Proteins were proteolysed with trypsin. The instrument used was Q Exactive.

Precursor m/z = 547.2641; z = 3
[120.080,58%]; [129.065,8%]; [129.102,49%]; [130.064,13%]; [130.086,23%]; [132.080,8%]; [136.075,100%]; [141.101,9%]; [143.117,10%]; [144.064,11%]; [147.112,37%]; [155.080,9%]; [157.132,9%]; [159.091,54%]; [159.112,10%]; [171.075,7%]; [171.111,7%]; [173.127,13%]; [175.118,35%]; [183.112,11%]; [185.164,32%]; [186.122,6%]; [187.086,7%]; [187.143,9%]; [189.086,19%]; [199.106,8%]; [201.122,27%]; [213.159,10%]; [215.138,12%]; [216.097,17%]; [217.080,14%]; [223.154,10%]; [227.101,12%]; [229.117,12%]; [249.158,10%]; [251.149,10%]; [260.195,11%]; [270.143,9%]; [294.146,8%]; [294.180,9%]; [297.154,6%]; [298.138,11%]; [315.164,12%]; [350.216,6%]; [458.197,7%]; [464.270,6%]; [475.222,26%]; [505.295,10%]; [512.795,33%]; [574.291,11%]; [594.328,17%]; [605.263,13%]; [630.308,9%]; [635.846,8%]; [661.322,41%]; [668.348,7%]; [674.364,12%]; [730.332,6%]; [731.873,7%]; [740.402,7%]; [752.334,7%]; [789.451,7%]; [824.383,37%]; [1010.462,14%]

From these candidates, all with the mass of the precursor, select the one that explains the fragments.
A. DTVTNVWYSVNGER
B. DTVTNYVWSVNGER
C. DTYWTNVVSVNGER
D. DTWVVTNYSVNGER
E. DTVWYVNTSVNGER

Choice A, DTVTNVWYSVNGER.

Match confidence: 0.99
Assigned peaks: 175.12 y1, 475.22 y4, 574.29 y5, 661.32 y6, 824.38 y7, 1010.46 y8, 217.08 b2, 630.31 b6, 458.20 y4-NH3, 298.14 b3-H2O, 189.09 a2, 297.15 internal VTN-H2O, 315.16 internal VTN, 136.08 Imm-Y, 159.09 Imm-W